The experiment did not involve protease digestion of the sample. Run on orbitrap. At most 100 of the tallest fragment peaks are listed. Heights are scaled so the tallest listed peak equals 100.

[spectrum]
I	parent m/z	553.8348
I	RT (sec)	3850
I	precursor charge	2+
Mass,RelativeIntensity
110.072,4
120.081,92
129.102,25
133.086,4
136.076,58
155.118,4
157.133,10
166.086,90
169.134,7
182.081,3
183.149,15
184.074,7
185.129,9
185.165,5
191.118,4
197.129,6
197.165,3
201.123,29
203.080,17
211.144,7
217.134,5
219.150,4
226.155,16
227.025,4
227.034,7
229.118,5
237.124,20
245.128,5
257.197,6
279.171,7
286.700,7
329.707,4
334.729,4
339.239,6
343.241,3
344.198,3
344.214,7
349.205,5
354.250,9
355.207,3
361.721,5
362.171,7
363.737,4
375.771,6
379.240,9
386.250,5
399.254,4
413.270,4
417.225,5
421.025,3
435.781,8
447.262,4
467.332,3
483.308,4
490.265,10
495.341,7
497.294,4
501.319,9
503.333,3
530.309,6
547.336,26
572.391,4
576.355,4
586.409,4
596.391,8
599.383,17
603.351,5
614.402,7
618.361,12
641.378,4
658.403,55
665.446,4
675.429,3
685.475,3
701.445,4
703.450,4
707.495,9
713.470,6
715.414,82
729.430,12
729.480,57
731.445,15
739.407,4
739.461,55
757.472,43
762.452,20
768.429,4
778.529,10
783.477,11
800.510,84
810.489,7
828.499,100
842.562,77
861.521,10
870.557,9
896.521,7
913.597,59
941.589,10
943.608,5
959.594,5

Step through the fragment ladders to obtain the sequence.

From precursor m/z 553.8348 and charge 2+, the neutral mass comes to 1105.655 Da.

y ladder as read from the C-terminus, with water plus a proton (19.018) as the base:
y1 166.086: +147.068 = F
y2 279.171: +113.085 = L/I
y ion 768.429: +489.258 = an unassigned stretch
y ion 896.521: +128.092 = K
Spacing between the final y ion and MH+: 210.14 = a gap that could be L/I + P

b ladder from the N-terminus, baseline proton = 1.007:
b2 211.144: +210.137 = a gap that could be L/I + P
b3 339.239: +128.095 = K
b4 467.332: +128.093 = K
b5 614.402: +147.070 = F
b6 713.470: +99.068 = V
b7 828.499: +115.029 = D
b8 941.589: +113.090 = L/I
Delta (MH+ - H2O - last b): 147.06 = F

Result: [210.137]KKFVDLF, incomplete where a mass is shown. Each L may be isoleucine.

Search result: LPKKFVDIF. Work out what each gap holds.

LP accounts for the 210.137 gap (calc. 210.137).
The peptide's calculated mass is 1105.654 Da.

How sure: 0.99
Peak annotations: {"120.081": "immonium F", "166.086": "y1", "183.149": "a2", "211.144": "b2", "279.171": "y2", "339.239": "b3", "354.250": "int PKK", "362.171": "int FVD", "467.332": "b4", "490.265": "int KFVD", "497.294": "y8²⁺", "501.319": "int PKKF", "503.333": "int KKFV", "586.409": "a5", "596.391": "b5-H2O", "614.402": "b5", "685.475": "a6", "713.470": "b6", "715.414": "int PKKFVD", "768.429": "y6", "810.489": "b7-H2O", "828.499": "b7", "896.521": "y7", "941.589": "b8"}